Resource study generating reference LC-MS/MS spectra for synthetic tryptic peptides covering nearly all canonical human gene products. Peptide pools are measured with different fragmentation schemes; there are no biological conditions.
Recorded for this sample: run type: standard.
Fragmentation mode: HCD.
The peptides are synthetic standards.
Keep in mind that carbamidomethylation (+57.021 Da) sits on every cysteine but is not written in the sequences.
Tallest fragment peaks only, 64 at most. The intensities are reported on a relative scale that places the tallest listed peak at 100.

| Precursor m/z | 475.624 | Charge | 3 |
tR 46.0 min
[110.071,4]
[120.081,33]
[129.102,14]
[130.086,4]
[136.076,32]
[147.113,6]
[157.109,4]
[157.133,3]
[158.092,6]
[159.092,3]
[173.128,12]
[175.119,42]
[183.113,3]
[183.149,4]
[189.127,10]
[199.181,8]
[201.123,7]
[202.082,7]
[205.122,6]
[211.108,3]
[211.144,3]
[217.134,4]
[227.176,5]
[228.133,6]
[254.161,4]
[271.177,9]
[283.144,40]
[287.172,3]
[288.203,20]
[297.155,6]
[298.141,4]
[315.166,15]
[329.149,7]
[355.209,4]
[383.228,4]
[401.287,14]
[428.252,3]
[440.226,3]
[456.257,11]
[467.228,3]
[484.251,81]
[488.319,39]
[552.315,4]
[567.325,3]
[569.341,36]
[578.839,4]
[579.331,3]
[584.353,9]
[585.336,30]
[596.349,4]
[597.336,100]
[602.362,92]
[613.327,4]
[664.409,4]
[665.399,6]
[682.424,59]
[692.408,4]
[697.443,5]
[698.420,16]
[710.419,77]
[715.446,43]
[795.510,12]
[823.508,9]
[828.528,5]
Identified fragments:
157.109	y(1)-H2O+
158.092	y(1)-NH3+
173.128	internal-SL-CO
175.119	y(1)+
183.113	internal-SL-H2O
199.181	internal-LL-CO
201.123	internal-SL
202.082	internal-NS
227.176	internal-LL
228.133	internal-LN
254.161	b(2)+
271.177	y(2)-NH3+
288.203	y(2)+
297.155	internal-LNS-H2O
315.166	internal-LNS
355.209	b(3)+
401.287	y(3)+
428.252	internal-LLNS
456.257	a(4)+
467.228	b(4)-NH3+
484.251	b(4)+
488.319	y(4)+
569.341	b(10)++
579.331	b(5)-H2O+
584.353	y(5)-H2O+
585.336	y(5)-NH3+
597.336	b(5)+
602.362	y(5)+
682.424	a(6)+
692.408	b(6)-H2O+
698.420	y(6)-NH3+
710.419	b(6)+
715.446	y(6)+
795.510	a(7)+
823.508	b(7)+
828.528	y(7)+
Leading candidate: RPTELLLNSLIR
Probability: 99%
Modifications: none
Calculated monoisotopic mass: 1423.8511 Da
Bond coverage: 10 of 11
Measured neutral mass: 1423.850 Da